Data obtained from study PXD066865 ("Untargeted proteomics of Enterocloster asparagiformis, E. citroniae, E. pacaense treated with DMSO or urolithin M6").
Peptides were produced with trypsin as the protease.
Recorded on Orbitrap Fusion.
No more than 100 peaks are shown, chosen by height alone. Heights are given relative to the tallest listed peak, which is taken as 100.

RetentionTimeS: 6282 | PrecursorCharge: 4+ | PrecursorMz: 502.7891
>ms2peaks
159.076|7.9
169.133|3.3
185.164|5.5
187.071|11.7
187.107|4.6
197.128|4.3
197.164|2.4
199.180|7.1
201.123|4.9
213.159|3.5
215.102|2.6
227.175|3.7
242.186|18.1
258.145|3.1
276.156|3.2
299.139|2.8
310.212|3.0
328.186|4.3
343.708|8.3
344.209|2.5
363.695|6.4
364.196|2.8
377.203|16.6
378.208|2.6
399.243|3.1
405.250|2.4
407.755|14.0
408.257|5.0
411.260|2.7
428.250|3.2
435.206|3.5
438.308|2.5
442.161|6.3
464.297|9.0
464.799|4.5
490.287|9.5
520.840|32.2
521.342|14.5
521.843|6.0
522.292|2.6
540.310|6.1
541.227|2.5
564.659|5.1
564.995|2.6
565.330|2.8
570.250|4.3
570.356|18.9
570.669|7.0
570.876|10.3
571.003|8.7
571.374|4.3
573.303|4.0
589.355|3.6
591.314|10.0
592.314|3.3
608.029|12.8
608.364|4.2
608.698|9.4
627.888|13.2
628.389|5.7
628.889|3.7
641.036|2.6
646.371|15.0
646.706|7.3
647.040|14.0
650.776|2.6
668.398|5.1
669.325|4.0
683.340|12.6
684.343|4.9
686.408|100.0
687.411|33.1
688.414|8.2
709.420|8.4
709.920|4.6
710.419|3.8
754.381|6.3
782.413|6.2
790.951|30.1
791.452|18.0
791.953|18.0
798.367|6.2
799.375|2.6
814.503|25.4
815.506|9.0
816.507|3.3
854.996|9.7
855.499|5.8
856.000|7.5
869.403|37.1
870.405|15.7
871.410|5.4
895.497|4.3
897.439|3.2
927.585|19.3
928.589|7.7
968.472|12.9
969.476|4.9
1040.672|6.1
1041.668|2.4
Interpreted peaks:
m/z 159.08: a2
m/z 169.13: internal PV-CO
m/z 185.16: internal VI-CO
m/z 187.07: b2
m/z 187.11: internal DV-CO
m/z 197.13: internal PV
m/z 199.18: internal IL-CO
m/z 213.16: internal VI
m/z 215.10: internal DV
m/z 227.18: internal IL
m/z 242.19: internal IK
m/z 258.15: y2-H2O
m/z 276.16: y2
m/z 310.21: internal PVI
m/z 328.19: internal DVI
m/z 343.71: y6^2+
m/z 344.21: y6^2+ isotope
m/z 377.20: y3
m/z 378.21: y3 isotope
m/z 399.24: y7-NH3^2+
m/z 405.25: internal IKY
m/z 407.76: y7^2+
m/z 408.26: y7^2+ isotope
m/z 411.26: internal PVIT
m/z 428.25: b4
m/z 435.21: b7^2+
m/z 438.31: internal LKPV
m/z 442.16: internal YYD
m/z 464.30: y8^2+
m/z 464.80: y8^2+ isotope
m/z 490.29: y4
m/z 520.84: y9^2+
m/z 521.34: y9^2+ isotope
m/z 521.84: y9^2+ 2nd isotope
m/z 541.23: internal YYDV
m/z 573.30: b5-H2O
m/z 589.36: y5
m/z 591.31: b5
m/z 592.31: b5 isotope
m/z 608.03: y15^3+
m/z 608.36: y15^3+ isotope
m/z 627.89: y11^2+
m/z 628.39: y11^2+ isotope
m/z 628.89: y11^2+ 2nd isotope
m/z 646.37: y16^3+
m/z 646.71: y16^3+ isotope
m/z 647.04: y16^3+ 2nd isotope
m/z 668.40: y6-H2O
m/z 686.41: y6
m/z 687.41: y6 isotope
m/z 688.41: y6 2nd isotope
m/z 709.42: y12^2+
m/z 709.92: y12^2+ isotope
m/z 710.42: y12^2+ 2nd isotope
m/z 754.38: b6
m/z 790.95: y13^2+
m/z 791.45: y13^2+ isotope
m/z 791.95: y13^2+ 2nd isotope
m/z 814.50: y7
m/z 815.51: y7 isotope
m/z 816.51: y7 2nd isotope
m/z 855.00: y14^2+
m/z 855.50: y14^2+ isotope
m/z 856.00: y14^2+ 2nd isotope
m/z 869.40: b7
m/z 870.41: b7 isotope
m/z 871.41: b7 2nd isotope
m/z 927.59: y8
m/z 928.59: y8 isotope
m/z 968.47: b8
m/z 969.48: b8 isotope
m/z 1040.67: y9
m/z 1041.67: y9 isotope
First choice: ADIKYYDVILKPVITEK
How sure: 0.99
Other contenders: none in contention
Modifications: none; Calculated monoisotopic mass: 2007.1292 Da; Explained intensity: 83%; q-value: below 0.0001; Measured neutral mass: 2007.127 Da